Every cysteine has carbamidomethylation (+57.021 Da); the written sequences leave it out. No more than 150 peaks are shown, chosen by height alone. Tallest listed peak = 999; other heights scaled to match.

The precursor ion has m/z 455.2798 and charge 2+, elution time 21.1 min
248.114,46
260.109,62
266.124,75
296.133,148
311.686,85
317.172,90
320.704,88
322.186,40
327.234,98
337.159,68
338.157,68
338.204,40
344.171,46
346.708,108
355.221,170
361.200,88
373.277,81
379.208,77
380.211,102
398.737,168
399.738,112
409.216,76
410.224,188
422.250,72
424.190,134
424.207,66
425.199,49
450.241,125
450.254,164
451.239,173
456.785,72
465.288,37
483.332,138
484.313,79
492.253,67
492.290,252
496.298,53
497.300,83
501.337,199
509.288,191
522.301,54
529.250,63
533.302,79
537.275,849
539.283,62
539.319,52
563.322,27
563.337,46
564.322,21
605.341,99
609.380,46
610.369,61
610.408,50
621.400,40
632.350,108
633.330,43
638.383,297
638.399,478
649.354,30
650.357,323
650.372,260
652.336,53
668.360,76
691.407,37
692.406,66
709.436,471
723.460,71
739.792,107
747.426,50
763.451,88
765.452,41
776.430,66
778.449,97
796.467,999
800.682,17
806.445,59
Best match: ISAHQLIK
Chance of being right: 0.99
Not ruled out: none close
PTMs: none
Molecular formula: C41H72N12O11
Share of listed intensity explained: 55%
From protein: Polyphosphate kinase (ppk, A0A1M5IBI1)
Residues: 73-80
Species: Flavobacterium johnsoniae
Precursor neutral mass: 908.545 Da
Order not fixed by the main ion series: none
Annotation:
mz,ion
373.277,y3
501.337,y4
638.399,y5
709.436,y6
355.221,y6++
796.467,y7
398.737,y7++
409.216,b4
537.275,b5
650.357,b6
763.451,b7
483.332,y4-H2O
484.313,y4-NH3
692.406,y6-NH3
346.708,y6-NH3++
778.449,y7-H2O
632.350,b6-H2O
633.330,b6-NH3
317.172,b6-NH3++
266.124,int. HQ
296.133,int. SAH
337.159,int. AHQ
379.208,int. HQL
492.290,int. HQLI

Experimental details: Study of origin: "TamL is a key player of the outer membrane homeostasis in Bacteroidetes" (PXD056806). The sample material stems from Flavobacterium johnsoniae. Recorded for this sample: medium: CYE medium. Digestion of the proteins employed trypsin. Acquisition was done on timsTOF Pro.